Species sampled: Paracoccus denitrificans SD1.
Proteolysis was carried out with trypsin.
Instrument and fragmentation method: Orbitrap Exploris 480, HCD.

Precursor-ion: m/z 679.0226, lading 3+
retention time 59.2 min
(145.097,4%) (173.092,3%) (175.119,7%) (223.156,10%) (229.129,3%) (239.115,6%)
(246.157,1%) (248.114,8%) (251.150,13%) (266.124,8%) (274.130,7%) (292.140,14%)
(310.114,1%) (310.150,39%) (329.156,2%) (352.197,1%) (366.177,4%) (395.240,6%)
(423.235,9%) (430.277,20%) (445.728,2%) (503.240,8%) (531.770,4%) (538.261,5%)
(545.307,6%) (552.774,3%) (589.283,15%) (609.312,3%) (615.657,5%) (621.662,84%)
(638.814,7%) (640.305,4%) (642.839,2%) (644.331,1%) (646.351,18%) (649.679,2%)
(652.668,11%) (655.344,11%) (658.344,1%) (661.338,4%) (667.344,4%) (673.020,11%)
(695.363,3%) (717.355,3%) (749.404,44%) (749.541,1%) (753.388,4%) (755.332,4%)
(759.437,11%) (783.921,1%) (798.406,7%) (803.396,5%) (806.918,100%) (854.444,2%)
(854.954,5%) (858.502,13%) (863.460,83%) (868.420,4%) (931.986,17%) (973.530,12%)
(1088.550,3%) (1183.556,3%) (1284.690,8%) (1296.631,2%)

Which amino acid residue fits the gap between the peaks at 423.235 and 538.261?
The step is 115.026; asparagine (N) with deamidation has residue mass 115.027 and matches it.

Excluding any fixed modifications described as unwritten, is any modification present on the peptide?
Yes, namely deamidation on N5.

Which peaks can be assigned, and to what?
mz,ion
145.097,a2+
173.092,b2+
175.119,y1+
223.156,internal HL-CO
229.129,y2-NH3+
239.115,internal TH
246.157,y2+
251.150,internal HL
292.140,b3-H2O+
310.150,b3+
329.156,internal N[Deamidated]GR
352.197,internal THL
366.177,internal HLN[Deamidated]
395.240,a4+
423.235,b4+
430.277,y4+
531.770,b10++
538.261,b5+
545.307,y5+
589.283,b11++
621.662,y17+++
638.814,b12++
642.839,y12++
646.351,y6+
655.344,y18+++
673.020,precursor-H2O+++
695.363,b13++
749.404,y14++
759.437,y7+
798.406,y15-NH3++
803.396,b15++
806.918,y15++
854.954,y16-NH3++
858.502,y8+
863.460,y16++
931.986,y17++
973.530,y9+
1088.550,y10+
1284.690,y12+

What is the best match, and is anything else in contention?
ATHLN[Deamidated]GRPVDDVLTDAIAR (99%)